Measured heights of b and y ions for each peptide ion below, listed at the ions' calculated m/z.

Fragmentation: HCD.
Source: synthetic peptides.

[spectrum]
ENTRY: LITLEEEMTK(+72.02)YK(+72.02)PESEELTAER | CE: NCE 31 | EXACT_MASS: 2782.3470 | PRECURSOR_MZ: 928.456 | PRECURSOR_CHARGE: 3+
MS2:
#1 175.119 [11%] <y1>
#2 227.175 [9%] <b2>
#3 304.162 [3%] <y2>
#4 328.223 [9%] <b3>
#5 375.199 [8%] <y3>
#6 441.307 [1%] <b4>
#7 476.246 [5%] <y4>
#8 570.350 [1%] <b5>
#9 580.775 [18%] <y10 2+>
#10 589.330 [8%] <y5>
#11 680.833 [11%] <y11 2+>
#12 699.392 [2%] <b6>
#13 718.373 [12%] <y6>
#14 828.435 [6%] <b7>
#15 847.416 [9%] <y7>
#16 862.423 [2%] <y13 2+>
#17 912.947 [1%] <y14 2+>
#18 934.448 [15%] <y8>
#19 959.475 [6%] <b8>
#20 1060.523 [3%] <b9>
#21 1063.490 [6%] <y9>
#22 1160.543 [100%] <y10>
#23 1260.639 [2%] <b10>
#24 1360.659 [6%] <y11>
#25 1423.703 [2%] <b11>
#26 1523.722 [4%] <y12>
#27 1723.839 [1%] <y13>

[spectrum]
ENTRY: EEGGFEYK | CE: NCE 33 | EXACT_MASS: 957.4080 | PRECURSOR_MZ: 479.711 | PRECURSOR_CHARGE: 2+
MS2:
#1 147.113 [62%] <y1>
#2 259.092 [6%] <b2>
#3 293.647 [8%] <y4 2+>
#4 310.176 [100%] <y2>
#5 322.158 [5%] <y5 2+>
#6 350.669 [1%] <y6 2+>
#7 439.219 [36%] <y3>
#8 520.204 [1%] <b5>
#9 586.287 [29%] <y4>
#10 643.309 [19%] <y5>
#11 700.330 [92%] <y6>
#12 829.373 [6%] <y7>

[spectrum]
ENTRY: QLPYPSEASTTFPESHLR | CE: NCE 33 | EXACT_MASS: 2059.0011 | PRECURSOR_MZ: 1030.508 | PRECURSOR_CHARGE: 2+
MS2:
#1 175.119 [40%] <y1>
#2 242.150 [24%] <b2>
#3 288.203 [87%] <y2>
#4 339.203 [3%] <b3>
#5 623.315 [3%] <y11 2+>
#6 641.337 [3%] <y5>
#7 909.936 [100%] <y16 2+>
#8 1419.679 [97%] <b13>
#9 1635.754 [63%] <b15>
#10 1721.813 [63%] <y15>
#11 1818.866 [94%] <y16>

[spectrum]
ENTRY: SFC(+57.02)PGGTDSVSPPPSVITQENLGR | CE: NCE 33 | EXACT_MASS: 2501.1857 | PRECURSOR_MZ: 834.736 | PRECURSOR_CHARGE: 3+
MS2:
#1 175.119 [30%] <y1>
#2 232.140 [7%] <y2>
#3 235.108 [8%] <b2>
#4 345.224 [3%] <y3>
#5 395.138 [13%] <b3>
#6 459.267 [10%] <y4>
#7 588.310 [12%] <y5>
#8 607.330 [8%] <y11 2+>
#9 655.857 [100%] <y12 2+>
#10 704.383 [55%] <y13 2+>
#11 716.369 [19%] <y6>
#12 817.416 [61%] <y7>
#13 898.463 [3%] <y17 2+>
#14 930.500 [33%] <y8>
#15 1029.569 [11%] <y9>
#16 1116.601 [17%] <y10>
#17 1213.654 [62%] <y11>
#18 1310.706 [50%] <y12>
#19 1407.759 [31%] <y13>
#20 1494.791 [11%] <y14>

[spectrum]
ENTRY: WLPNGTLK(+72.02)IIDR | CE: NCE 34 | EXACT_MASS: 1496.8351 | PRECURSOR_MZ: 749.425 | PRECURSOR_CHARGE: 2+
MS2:
#1 175.119 [23%] <y1>
#2 290.146 [7%] <y2>
#3 300.171 [13%] <b2>
#4 403.230 [10%] <y3>
#5 415.261 [1%] <y6 2+>
#6 516.314 [16%] <y4>
#7 599.843 [38%] <y10 2+>
#8 656.385 [1%] <y11 2+>
#9 716.430 [24%] <y5>
#10 829.514 [22%] <y6>
#11 930.562 [10%] <y7>
#12 987.583 [38%] <y8>
#13 1101.626 [34%] <y9>
#14 1198.679 [100%] <y10>
#15 1311.763 [2%] <y11>

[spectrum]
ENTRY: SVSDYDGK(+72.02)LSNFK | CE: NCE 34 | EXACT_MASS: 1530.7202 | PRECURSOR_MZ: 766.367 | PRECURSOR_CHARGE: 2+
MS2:
#1 147.113 [31%] <y1>
#2 187.108 [100%] <b2>
#3 294.181 [25%] <y2>
#4 389.167 [19%] <b4>
#5 408.224 [32%] <y3>
#6 495.256 [54%] <y4>
#7 608.340 [56%] <y5>
#8 808.456 [15%] <y6>
#9 865.478 [43%] <y7>
#10 980.505 [74%] <y8>
#11 1143.568 [22%] <y9>
#12 1258.595 [25%] <y10>
#13 1345.627 [50%] <y11>